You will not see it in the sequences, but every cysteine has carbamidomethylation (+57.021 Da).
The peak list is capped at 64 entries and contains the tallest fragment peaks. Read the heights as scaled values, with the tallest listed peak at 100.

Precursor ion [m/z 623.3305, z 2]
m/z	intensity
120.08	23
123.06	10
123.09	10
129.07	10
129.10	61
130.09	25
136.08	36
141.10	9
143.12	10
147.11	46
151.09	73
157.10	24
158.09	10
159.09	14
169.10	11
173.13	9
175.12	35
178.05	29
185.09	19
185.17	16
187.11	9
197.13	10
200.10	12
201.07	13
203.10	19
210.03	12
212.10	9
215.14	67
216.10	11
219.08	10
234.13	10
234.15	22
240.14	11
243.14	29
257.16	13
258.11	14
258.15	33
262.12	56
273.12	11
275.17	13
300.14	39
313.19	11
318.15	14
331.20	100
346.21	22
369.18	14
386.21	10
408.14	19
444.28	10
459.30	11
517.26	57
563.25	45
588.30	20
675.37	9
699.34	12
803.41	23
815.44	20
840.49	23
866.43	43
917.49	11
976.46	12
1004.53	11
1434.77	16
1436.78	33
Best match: MSVIVQAPSGEK (prob. 99%)
Mods: none | Elemental formula: C53H92N14O18S | Calculated monoisotopic mass: 1244.6435 Da | Precursor mass error: +2.4 ppm | Backbone bonds with an ion: 6 of 11 | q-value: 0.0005 | Protein: Phospholipid-transporting ATPase IF (ATP11B, Q9Y2G3) | Residues: 579-590 | Taxon: Homo sapiens | Residues whose order the peaks leave open: M1-S2, V5-Q6, P8-E11
Fragment ions: y1-H2O = 129.10; y1-NH3 = 130.09; y1 = 147.11; b2-H2O = 201.07; b2 = 219.08; y2-H2O = 258.15; b3-H2O = 300.14; b3 = 318.15; y5 = 517.26; y6 = 588.30; y7-NH3 = 699.34; y8 = 815.44

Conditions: The sample was sourced from Homo sapiens. Sample conditions: strain: Jurkat clone E6-1; material: cells; medium: RPMI-1640 with 10% FBS. enzyme=trypsin. Spectra from Q Exactive. Multiply charged fragments may be listed at their singly charged m/z, since the data were charge-deconvoluted.